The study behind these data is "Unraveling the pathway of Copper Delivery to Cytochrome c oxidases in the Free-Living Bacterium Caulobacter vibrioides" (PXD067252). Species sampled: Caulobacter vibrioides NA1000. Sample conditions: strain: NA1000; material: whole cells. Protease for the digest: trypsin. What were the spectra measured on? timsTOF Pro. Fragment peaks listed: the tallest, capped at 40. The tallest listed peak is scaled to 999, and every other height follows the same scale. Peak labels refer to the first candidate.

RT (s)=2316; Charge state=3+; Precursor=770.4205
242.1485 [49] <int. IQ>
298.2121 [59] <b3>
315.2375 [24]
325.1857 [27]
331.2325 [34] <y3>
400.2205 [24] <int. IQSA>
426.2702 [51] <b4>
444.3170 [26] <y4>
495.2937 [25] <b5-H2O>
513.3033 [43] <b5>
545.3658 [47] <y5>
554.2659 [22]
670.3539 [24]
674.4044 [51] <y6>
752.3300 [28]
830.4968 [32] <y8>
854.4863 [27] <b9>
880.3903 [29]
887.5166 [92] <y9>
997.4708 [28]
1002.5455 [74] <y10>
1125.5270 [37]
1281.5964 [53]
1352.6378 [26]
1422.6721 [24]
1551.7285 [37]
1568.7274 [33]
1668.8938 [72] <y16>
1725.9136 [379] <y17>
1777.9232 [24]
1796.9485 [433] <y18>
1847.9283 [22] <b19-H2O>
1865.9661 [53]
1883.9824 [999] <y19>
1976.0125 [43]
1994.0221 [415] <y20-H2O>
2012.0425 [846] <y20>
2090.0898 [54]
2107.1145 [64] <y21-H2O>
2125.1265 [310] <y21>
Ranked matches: {"ALIQSAGGRPDQLDGGVETLLAK": "99%"}
Modifications: none
Molecular formula: C99H169N29O34
Precursor error: +0.4 ppm
Intensity explained: 88%
Bonds covered: 14 of 22
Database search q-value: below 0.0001
Protein: Chaperone protein ClpB (clpB, Q9A9T4)
Location: 48-70
Precursor neutral mass: 2308.240 Da
Order taken from the database: A1-L2, G8-R9, P10-L13, G16-V17, L21-K23